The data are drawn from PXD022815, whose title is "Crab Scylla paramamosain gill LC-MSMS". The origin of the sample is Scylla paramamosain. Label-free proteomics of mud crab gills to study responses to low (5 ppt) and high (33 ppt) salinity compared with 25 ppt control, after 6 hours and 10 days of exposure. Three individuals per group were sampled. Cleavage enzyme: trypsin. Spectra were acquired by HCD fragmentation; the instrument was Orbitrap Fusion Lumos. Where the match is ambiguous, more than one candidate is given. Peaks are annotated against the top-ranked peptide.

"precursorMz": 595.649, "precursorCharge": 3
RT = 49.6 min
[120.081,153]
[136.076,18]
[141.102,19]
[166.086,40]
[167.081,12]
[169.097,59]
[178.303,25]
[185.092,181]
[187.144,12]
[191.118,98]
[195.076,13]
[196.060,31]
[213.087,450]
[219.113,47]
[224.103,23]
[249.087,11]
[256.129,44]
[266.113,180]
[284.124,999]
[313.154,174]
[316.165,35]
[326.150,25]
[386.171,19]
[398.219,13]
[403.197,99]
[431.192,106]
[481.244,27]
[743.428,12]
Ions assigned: 219.113: b(2) +FA | 191.118: a(2) | 120.081: immonium F
Hits: {"FALPPGVLEHFETATR": 0.60}
Measured neutral mass: 1783.925 Da